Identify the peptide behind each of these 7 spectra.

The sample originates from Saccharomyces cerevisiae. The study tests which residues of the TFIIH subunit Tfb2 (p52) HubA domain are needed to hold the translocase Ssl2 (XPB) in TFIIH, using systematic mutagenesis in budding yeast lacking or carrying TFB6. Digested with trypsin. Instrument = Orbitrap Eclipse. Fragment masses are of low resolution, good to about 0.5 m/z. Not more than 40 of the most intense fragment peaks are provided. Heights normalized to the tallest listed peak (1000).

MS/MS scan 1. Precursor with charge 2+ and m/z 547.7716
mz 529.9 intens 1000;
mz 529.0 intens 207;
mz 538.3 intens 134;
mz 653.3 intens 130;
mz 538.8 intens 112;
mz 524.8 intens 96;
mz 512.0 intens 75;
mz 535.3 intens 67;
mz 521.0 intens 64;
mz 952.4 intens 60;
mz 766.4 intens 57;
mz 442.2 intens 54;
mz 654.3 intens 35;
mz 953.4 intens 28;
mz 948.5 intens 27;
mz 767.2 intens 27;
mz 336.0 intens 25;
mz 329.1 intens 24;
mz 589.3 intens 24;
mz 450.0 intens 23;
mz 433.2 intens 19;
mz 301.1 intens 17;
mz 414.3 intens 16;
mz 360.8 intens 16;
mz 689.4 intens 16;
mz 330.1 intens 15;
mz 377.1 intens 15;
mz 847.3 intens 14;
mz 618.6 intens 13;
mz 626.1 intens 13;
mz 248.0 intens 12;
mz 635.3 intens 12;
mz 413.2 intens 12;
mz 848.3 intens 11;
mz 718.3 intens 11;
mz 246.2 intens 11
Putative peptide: AADAIFEETK (0.99)
Calculated monoisotopic mass: 1093.5292 Da
Share of listed intensity explained: 24%
Bonds covered: 6 of 9
Measured neutral mass: 1093.529 Da
Assignments: b4 (329.1), y3 (377.1), b5 (442.2), parent-H2O++ (538.3), b6 (589.3), y5 (653.3), y5 13C (654.3), y6 (766.4), b9 (948.5), y8 (952.4), y8 13C (953.4)

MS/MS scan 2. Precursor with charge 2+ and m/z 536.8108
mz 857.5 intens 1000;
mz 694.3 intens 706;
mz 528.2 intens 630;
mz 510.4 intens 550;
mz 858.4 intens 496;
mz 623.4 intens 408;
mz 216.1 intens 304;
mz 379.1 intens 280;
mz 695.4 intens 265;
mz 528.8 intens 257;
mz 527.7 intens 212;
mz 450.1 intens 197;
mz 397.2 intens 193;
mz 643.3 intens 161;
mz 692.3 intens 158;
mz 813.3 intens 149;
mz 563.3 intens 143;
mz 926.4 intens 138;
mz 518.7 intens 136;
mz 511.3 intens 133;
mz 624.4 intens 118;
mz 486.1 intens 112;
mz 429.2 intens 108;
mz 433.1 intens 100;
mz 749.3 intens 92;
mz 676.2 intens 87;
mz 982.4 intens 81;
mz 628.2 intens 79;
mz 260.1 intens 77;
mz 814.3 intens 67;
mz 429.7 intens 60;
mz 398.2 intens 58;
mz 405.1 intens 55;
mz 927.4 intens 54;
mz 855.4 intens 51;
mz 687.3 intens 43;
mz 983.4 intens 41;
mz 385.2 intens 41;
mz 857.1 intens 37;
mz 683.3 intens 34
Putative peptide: TNYAIIHLK (0.99)
Calculated monoisotopic mass: 1071.6077 Da
Share of listed intensity explained: 84%
Bonds covered: 8 of 8
Measured neutral mass: 1071.607 Da
Assignments: b2 (216.1), y2 (260.1), b3 (379.1), y3 (397.2), y3 13C (398.2), y7++ (429.2), b4-NH3 (433.1), b4 (450.1), y8++ (486.1), y4 (510.4), y4 13C (511.3), parent-H2O++ (528.2), parent-NH3++ (528.8), b5 (563.3), y5 (623.4), y5 13C (624.4), b6 (676.2), y6 (694.3), y6 13C (695.4), b7 (813.3), b7 13C (814.3), y7 (857.5), y7 13C (858.4), b8 (926.4), b8 13C (927.4)

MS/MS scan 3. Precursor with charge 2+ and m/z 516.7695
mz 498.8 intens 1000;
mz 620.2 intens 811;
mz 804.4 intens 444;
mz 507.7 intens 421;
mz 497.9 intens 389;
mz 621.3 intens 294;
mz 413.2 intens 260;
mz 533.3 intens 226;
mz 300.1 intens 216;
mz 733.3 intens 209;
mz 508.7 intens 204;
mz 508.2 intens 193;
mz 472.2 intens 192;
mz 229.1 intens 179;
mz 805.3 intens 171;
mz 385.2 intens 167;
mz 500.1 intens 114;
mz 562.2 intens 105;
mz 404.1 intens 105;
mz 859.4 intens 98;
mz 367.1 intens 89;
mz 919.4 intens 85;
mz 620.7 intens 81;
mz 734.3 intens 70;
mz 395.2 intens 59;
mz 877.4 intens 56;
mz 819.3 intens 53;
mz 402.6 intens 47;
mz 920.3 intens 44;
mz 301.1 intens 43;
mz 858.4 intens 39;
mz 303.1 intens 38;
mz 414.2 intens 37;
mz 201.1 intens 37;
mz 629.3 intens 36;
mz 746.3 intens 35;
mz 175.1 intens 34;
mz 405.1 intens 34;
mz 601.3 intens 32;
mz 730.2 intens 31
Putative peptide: IDALSETQR (0.99)
Calculated monoisotopic mass: 1031.5247 Da
Share of listed intensity explained: 62%
Bonds covered: 8 of 8
Measured neutral mass: 1031.524 Da
Assignments: y1 (175.1), a2 (201.1), b2 (229.1), b3 (300.1), y2 (303.1), y6++ (367.1), a4 (385.2), b4-H2O (395.2), y3 (404.1), y3 13C (405.1), b4 (413.2), b4 13C (414.2), a5 (472.2), b5 (500.1), parent-H2O++ (507.7), y4 (533.3), a6 (601.3), y5 (620.2), b6 (629.3), b7 (730.2), y6 (733.3), y6 13C (734.3), y7 (804.4), y7 13C (805.3), b8 (858.4), y8 (919.4), y8 13C (920.3)

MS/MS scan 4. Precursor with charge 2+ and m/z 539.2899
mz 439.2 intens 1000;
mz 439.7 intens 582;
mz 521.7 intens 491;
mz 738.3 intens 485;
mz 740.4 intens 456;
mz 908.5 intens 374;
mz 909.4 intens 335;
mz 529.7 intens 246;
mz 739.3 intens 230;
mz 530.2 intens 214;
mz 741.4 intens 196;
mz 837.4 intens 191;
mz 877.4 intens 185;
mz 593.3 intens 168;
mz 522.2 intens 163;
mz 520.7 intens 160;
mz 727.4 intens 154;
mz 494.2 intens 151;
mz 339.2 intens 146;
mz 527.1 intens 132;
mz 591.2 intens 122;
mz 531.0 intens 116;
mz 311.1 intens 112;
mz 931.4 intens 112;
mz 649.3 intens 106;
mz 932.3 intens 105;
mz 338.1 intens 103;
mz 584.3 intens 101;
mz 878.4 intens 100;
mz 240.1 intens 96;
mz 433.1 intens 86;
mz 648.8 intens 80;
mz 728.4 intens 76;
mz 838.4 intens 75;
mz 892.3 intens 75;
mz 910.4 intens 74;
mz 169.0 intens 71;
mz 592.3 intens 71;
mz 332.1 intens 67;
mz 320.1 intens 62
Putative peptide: AEHFVSFLK (0.99)
Calculated monoisotopic mass: 1076.5655 Da
Share of listed intensity explained: 36%
Bonds covered: 5 of 8
Measured neutral mass: 1076.565 Da
Assignments: b3-H2O (320.1), b3 (338.1), y7++ (439.2), y4 (494.2), parent-H2O++ (530.2), b5 (584.3), y5 (593.3), y6 (740.4), y6 13C (741.4), y7 (877.4), y7 13C (878.4), b8 (931.4)

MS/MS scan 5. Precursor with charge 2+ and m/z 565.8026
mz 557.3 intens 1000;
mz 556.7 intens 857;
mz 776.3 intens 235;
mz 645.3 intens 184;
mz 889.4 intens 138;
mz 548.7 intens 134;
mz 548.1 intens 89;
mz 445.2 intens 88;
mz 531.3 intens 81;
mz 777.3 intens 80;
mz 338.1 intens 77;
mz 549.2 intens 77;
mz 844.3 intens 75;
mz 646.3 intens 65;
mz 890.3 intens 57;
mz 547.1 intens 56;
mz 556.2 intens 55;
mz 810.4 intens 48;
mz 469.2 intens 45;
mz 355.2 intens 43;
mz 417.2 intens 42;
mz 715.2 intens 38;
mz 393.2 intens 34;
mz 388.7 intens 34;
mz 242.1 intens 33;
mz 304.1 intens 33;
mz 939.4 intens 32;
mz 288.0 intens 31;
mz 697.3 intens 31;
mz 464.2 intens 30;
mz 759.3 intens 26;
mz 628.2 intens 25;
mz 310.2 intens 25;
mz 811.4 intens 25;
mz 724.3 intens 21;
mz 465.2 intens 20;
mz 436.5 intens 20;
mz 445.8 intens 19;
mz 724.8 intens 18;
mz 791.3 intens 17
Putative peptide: QLIMNNLER (0.99)
Calculated monoisotopic mass: 1129.5914 Da
Share of listed intensity explained: 60%
Bonds covered: 6 of 8
Measured neutral mass: 1129.591 Da
Assignments: b2 (242.1), y2 (304.1), b3-NH3 (338.1), b3 (355.2), y6++ (388.7), y3 (417.2), y7++ (445.2), b4-NH3 (469.2), y4 (531.3), parent-H2O++ (557.3), y5-NH3 (628.2), y5 (645.3), y5 13C (646.3), b6-NH3 (697.3), y6-NH3 (759.3), y6 (776.3), y6 13C (777.3), b7-NH3 (810.4), b7-NH3 13C (811.4), y7 (889.4), y7 13C (890.3), b8-NH3 (939.4)

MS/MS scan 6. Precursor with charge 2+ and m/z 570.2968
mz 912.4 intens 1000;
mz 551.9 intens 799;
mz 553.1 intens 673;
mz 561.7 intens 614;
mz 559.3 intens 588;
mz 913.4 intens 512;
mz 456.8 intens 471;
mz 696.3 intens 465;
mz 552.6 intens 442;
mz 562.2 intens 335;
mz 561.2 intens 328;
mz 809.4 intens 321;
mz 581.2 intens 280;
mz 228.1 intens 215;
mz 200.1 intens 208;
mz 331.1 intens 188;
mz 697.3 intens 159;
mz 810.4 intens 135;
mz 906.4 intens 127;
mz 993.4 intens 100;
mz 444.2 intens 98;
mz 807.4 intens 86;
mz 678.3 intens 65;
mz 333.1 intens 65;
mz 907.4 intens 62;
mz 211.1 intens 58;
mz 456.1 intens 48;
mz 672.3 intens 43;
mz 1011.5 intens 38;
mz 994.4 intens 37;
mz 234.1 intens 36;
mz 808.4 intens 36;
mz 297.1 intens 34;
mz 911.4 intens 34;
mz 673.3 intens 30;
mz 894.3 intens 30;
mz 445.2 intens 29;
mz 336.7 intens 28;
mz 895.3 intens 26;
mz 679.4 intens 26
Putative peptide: NLCLHPEVSK (0.90)
Measured neutral mass: 1138.579 Da
Assignments: a2 (200.1), b2-NH3 (211.1), b2 (228.1), y2 (234.1), b3 (331.1), y3 (333.1), b4 (444.2), y8++ (456.8), y5 (559.3), parent-H2O++ (561.7), parent-NH3++ (562.2), b5 (581.2), y6 (696.3), y6 13C (697.3), b7 (807.4), b7 13C (808.4), y7 (809.4), y7 13C (810.4), y8-H2O (894.3), b8 (906.4), b8 13C (907.4), y8 (912.4), y8 13C (913.4), b9 (993.4), b9 13C (994.4)

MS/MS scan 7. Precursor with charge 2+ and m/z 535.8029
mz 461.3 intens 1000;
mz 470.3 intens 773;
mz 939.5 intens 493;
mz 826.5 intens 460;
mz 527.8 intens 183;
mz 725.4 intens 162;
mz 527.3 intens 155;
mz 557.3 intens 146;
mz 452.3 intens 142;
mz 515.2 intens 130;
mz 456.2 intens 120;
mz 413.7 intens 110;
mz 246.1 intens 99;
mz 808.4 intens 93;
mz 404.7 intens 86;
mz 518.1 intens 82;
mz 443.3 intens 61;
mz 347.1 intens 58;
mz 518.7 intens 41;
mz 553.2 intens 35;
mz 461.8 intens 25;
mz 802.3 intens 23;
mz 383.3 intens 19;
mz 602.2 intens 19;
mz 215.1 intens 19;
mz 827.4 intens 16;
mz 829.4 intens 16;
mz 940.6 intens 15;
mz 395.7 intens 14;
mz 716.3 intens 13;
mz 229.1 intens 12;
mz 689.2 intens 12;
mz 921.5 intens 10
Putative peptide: LQIYPPPSR (0.95)
Calculated monoisotopic mass: 1069.5920 Da
Share of listed intensity explained: 26%
Bonds covered: 2 of 8
Measured neutral mass: 1069.591 Da
Assignments: y4 (456.2), y8-H2O++ (470.3), b4 (518.1), parent-NH3++ (527.8), y5 (553.2)